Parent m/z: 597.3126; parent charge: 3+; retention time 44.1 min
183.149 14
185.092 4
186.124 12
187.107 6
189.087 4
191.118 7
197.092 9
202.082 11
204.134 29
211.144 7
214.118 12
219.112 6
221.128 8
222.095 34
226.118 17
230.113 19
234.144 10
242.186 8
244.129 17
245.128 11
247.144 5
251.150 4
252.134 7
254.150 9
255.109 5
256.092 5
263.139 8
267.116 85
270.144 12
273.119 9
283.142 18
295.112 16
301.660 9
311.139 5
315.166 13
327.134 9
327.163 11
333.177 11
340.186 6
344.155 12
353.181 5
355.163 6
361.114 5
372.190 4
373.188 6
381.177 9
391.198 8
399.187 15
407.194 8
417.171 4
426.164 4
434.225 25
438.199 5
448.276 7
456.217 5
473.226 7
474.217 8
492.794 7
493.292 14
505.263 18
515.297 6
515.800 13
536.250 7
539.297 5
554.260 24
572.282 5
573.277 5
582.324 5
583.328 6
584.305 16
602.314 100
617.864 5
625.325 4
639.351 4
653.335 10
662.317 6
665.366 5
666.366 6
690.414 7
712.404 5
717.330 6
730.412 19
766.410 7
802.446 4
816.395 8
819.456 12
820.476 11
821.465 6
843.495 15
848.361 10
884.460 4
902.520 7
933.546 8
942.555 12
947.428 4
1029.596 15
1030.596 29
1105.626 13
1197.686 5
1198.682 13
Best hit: MYFDKYVLKPATEGK
Confidence in the match: 99%
Modifications: none
Error: +2.2 ppm
Intensity explained: 47%
Backbone bonds with an ion: 10 of 14
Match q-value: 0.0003
Observed mass: 1788.916 Da
Matched peaks:
y6: 602.314
a2: 267.116
y2: 204.134
y4: 434.225
int YFDK: 554.260
y7: 730.412
y5: 505.263
y5-H2O(2+): 244.129
b2: 295.112
y6-H2O: 584.305
y8: 843.495
int PATE: 399.187
y3-H2O: 315.166
y10: 1105.626
y2-H2O: 186.124
y9: 942.555
int PAT: 270.144
y3: 333.177
b6: 848.361
y6(2+): 301.660
b7(2+): 474.217
int FDK: 391.198
int DKY: 407.194
int PAT-H2O: 252.134
y12-NH3(2+): 666.366
y2-NH3: 187.107
y7-H2O: 712.404
int YFD: 426.164
b7: 947.428

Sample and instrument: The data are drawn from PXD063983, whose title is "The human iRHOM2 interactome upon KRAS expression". Sampled organism(s): Homo sapiens. The study asks which proteins bind the ADAM17 cofactor iRhom2 when oncogenic KRAS signalling is active. HA-tagged iRhom2, or empty vector as a bait control, was pulled down with anti-HA beads from HEK293T cells co-expressing GFP or KRAS G12V, in three independent experiments. Sample conditions: material: cells (anti-HA immunoprecipitate); genotype: empty vector; treatment: KRAS G12V expression; medium: DMEM high glucose with 10% FBS; extract: anti-HA pull-down, on-bead tryptic digest. Peptides were generated by digestion with trypsin. The spectra come from Q Exactive, and fragmentation was by HCD.